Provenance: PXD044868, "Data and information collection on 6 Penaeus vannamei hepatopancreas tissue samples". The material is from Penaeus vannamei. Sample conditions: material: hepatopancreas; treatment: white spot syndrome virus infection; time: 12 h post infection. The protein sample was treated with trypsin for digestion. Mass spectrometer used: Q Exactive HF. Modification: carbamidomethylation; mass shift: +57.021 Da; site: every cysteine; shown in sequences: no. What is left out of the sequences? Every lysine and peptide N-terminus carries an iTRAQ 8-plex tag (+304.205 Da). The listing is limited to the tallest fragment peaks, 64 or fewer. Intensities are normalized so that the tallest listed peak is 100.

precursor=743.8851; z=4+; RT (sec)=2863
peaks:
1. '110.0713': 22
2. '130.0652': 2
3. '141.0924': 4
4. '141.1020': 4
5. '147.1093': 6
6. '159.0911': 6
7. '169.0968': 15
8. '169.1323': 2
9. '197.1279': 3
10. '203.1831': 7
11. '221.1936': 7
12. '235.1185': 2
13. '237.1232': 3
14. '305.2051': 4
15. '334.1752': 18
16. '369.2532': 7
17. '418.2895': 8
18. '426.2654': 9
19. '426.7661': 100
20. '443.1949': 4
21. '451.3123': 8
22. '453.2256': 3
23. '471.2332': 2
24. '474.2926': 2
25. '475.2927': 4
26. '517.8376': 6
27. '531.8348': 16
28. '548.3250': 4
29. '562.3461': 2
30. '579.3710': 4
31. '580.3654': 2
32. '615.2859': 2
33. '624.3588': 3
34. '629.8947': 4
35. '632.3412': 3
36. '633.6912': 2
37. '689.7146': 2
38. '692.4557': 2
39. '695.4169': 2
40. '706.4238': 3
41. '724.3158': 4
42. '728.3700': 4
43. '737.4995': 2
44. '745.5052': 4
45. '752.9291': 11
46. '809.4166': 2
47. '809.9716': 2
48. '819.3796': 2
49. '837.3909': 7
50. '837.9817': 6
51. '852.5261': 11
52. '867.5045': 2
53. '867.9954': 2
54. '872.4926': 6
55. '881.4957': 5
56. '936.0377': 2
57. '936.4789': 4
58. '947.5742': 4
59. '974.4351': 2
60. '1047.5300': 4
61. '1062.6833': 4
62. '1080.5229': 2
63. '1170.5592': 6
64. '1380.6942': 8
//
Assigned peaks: [(159.09, "imm W"), (451.31, "y1"), (474.29, "y6²⁺"), (562.35, "y2-NH3"), (579.37, "y2"), (692.46, "y3"), (724.32, "b4"), (819.38, "b5-H2O"), (837.39, "b5"), (936.48, "b6"), (947.57, "y6"), (1080.52, "b8")]
Likeliest peptide: SGDCIVSGWGALTEGGSSPSALQK [90%]
Calculated monoisotopic mass: 2971.5171 Da; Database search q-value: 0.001